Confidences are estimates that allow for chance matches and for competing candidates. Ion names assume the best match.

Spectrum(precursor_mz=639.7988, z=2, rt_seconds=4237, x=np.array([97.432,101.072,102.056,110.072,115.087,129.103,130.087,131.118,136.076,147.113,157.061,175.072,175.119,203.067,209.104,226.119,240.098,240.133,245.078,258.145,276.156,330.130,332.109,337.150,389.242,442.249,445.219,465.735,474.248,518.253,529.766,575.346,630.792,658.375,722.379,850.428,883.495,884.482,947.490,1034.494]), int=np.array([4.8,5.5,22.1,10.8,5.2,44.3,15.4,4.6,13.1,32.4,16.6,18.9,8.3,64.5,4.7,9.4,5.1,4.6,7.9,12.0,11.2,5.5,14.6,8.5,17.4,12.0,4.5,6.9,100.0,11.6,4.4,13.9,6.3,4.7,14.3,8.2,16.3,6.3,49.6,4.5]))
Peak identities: 147.11 (y1 +K) | 276.16 (y2 +E) | 389.24 (y3 +L) | 575.35 (y5 +SV) | 722.38 (y6 +M[Oxidation]) | 850.43 (y7 +Q) | 947.49 (y8 +P) | 474.25 (y8++) | 203.07 (b2 +SD) | 332.11 (b3 +E) | 129.10 (y1-H2O) | 130.09 (y1-NH3) | 258.15 (y2-H2O) | 658.38 (y6-CH4SO) | 883.50 (y8-CH4SO) | 442.25 (y8-CH4SO++) | 465.74 (y8-NH3++) | 529.77 (y9-H2O++) | 175.07 (a2) | 630.79 (prec-H2O++) | 226.12 (internal-PQ) | 245.08 (internal-DE) | 101.07 (immonium Q) | 102.06 (immonium E)
Rank 1: SDEPQM[Oxidation]SVLEK
Est. probability: 0.99
Runners-up: -
Modified residues: oxidation on M6
Chemical formula: C52H87N13O22S
Calculated monoisotopic mass: 1277.5809 Da
Error: +1.7 ppm
Share of listed intensity explained: 81%
From protein: Germ cell nuclear acidic protein (Gcna, A0A1D9BZF0)
Protein positions: 128-138
Species: Mus musculus
Measured neutral mass: 1277.583 Da

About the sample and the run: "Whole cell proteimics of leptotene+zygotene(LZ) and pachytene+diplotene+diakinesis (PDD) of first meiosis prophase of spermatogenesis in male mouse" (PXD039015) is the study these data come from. The sample was obtained from Mus musculus. Enzymatic digestion was performed using trypsin. The peptide ions were fragmented by HCD; the mass spectrometer was Q Exactive Plus.